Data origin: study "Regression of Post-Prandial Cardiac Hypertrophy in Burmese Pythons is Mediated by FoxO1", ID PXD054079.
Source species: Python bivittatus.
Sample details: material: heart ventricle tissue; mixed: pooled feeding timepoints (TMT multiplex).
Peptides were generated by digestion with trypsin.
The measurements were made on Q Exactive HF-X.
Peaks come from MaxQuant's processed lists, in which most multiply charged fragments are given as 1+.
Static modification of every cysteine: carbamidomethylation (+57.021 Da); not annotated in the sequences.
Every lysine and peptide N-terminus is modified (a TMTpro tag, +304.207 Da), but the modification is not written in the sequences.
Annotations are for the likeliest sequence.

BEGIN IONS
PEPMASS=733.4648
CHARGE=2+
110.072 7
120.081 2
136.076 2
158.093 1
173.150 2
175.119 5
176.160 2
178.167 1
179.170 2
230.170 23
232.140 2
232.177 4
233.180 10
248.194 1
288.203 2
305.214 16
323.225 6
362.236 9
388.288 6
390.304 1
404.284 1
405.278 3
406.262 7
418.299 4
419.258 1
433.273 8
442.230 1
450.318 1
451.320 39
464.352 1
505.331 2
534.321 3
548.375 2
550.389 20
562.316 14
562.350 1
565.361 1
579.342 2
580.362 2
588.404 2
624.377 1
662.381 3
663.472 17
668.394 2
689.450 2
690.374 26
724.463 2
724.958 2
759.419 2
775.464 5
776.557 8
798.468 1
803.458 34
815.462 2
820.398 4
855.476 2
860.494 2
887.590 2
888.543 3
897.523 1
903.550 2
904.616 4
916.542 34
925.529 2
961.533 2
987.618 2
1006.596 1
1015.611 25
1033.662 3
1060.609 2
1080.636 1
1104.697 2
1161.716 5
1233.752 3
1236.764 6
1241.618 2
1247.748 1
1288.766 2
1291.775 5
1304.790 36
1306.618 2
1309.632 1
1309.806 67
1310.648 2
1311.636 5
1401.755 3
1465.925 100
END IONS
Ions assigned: y1 (451.32), y2 (550.39), y3 (663.47), y4 (776.56), y5 (904.62), y6 (1033.66), y7 (1104.70), b1 (362.24), b2 (433.27), b3 (562.32), b4 (690.37), b5 (803.46), b6 (916.54), b7 (1015.61), y5-NH3 (887.59), a2 (405.28), a3 (534.32), a4 (662.38), a5 (775.46), a6 (888.54), a7 (987.62), precursor-H2O++ (724.46), precursor-NH3++ (724.96), precursor (1465.93), int AEQL (442.23), intact tag (305.21)
Putative peptide: GAEQLLVK
Confidence: 0.99
Mods: only the fixed ones; Explained intensity: 58%; Bonds covered: 7 of 7; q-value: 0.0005; Precursor neutral mass: 1464.915 Da